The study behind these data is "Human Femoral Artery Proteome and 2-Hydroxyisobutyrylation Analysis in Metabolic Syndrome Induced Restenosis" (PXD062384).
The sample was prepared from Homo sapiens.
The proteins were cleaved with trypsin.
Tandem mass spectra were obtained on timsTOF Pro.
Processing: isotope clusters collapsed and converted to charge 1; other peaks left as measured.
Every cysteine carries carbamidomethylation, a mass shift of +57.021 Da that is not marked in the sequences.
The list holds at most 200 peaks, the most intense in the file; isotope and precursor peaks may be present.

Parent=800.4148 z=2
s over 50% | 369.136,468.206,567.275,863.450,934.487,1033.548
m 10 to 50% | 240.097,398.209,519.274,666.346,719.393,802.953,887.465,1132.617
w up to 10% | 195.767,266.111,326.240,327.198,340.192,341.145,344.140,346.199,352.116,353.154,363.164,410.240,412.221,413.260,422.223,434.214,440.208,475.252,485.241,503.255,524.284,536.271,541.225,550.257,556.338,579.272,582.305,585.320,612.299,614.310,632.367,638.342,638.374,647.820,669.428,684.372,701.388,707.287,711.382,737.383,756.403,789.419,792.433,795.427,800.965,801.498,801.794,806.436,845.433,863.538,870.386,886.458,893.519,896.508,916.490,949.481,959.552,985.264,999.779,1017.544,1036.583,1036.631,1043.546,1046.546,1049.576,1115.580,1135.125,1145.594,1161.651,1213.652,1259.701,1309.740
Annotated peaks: 369.136 = b3 | 567.275 = b5 | 468.206 = b4 | 863.450 = y9 | 934.487 = y10 | 1033.548 = y11 | 519.274 = y5 | 1132.617 = y12 | 240.097 = b2 | 666.346 = b6 | 719.393 = y7 | 806.436 = y8 | 701.388 = y7-18 | 422.223 = y4 | 845.433 = y9-18 | 737.383 = b7 | 550.257 = b5-17 | 352.116 = b3-17 | 341.145 = a3 | 632.367 = y6 | 1115.580 = y12-17
Candidates: {"[-17.0265]-QQEVVVAGSSLPTSSK": "high, 99%"}
Mass error: -0.1 ppm; Intensity explained: 68%; Bond coverage: 11 of 15; Precursor neutral mass: 1598.815 Da